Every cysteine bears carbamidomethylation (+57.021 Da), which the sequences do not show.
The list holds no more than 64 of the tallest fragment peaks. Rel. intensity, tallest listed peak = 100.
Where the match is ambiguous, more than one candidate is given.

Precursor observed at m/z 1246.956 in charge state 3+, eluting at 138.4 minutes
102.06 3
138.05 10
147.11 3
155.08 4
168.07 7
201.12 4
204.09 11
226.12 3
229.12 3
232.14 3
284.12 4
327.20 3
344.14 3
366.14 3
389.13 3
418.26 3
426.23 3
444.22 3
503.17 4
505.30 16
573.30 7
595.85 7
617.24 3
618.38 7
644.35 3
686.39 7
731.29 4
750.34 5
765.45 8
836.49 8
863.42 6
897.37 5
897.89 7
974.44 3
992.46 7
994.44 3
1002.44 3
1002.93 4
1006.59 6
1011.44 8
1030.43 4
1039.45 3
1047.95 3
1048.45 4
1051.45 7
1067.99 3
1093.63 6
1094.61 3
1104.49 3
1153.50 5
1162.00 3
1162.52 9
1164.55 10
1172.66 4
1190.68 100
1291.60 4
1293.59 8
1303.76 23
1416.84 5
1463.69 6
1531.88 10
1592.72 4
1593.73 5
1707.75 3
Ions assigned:
y1	147.11
y4	418.26
y5	505.30
y6	618.38
y7	765.45
y8	836.49
y10	1006.59
y11	1093.63
y12	1190.68
y12(2+)	595.85
y13	1303.76
y14	1416.84
y15	1531.88
b9	1051.45
b10	1164.55
b11	1293.59
b13	1463.69
b14	1592.72
b19(2+)	1047.95
b20(2+)	1104.49
b21(2+)	1162.00
y4-17(2+)	201.12
y12-18	1172.66
b2-18	155.08
b3-18	284.12
b19-17(2+)	1039.45
b21-17(2+)	1153.50
internal PQ	226.12
internal DI	229.12
internal DID	344.14
internal GSED	389.13
internal PSGLA	426.23
internal PSGLAF	573.30
internal PQNCHL	750.34
imm E	102.06
b19(2+) 13C	1048.45
b14 13C	1593.73
Rank 1: ATEPQNCHLIEGLENGSEDIDILPSGLAFISTGLK (99%)
Modifications: only the fixed ones; Calculated monoisotopic mass: 3737.8458 Da; Backbone bonds with an ion: 18 of 34; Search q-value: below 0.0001; Source protein: Serum paraoxonase/lactonase 3 (Pon3, Q62087); Order not shown by the fragments: A1-L9, G12-L13, N15-D19, G26-L27, T32-L34

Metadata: The biological material was derived from Mus musculus. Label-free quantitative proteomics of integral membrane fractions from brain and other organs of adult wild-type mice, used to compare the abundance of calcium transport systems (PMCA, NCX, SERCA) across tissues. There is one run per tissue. Experimental condition: genotype: wild type; material: spleen; extract: integral membrane fraction (carbonate-extracted); time: adult. The proteins underwent trypsin digestion.